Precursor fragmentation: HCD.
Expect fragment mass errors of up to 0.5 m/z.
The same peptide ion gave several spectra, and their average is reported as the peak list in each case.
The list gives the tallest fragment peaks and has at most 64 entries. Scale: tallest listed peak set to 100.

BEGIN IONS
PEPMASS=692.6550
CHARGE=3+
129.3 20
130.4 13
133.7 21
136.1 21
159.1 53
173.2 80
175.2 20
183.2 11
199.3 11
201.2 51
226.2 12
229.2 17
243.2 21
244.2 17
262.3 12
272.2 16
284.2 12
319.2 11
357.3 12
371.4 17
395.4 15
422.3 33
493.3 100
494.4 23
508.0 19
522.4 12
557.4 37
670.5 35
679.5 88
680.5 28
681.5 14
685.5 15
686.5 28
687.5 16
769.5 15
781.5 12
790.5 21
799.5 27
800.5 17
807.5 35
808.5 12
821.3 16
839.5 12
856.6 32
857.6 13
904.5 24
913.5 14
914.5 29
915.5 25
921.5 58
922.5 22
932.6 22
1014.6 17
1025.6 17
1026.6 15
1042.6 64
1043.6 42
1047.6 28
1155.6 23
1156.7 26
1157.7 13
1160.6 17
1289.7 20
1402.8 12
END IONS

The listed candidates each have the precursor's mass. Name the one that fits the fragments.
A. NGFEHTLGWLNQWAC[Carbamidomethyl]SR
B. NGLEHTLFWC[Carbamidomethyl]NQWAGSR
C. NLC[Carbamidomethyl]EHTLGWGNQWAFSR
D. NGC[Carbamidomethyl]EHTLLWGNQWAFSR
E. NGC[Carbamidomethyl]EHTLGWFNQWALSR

A. b and y ions matched: 13 for A, 4 for B, 2 for C, 3 for D and 3 for E.

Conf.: confident
Ion assignments:
mz,ion
159.1,imm(W)
175.2,y1
262.3,y2
319.2,b3
422.3,y3
493.3,y4
494.4,y4 M+1
679.5,y5
680.5,y5 M+1
686.5,b6
687.5,b6 M+1
781.5,b7-18
790.5,y6-17
799.5,b7
800.5,b7 M+1
807.5,y6
808.5,y6 M+1
839.5,b8-17
856.6,b8
857.6,b8 M+1
904.5,y7-17
921.5,y7
922.5,y7 M+1
1025.6,b9-17
1042.6,b9
1043.6,b9 M+1
1155.6,b10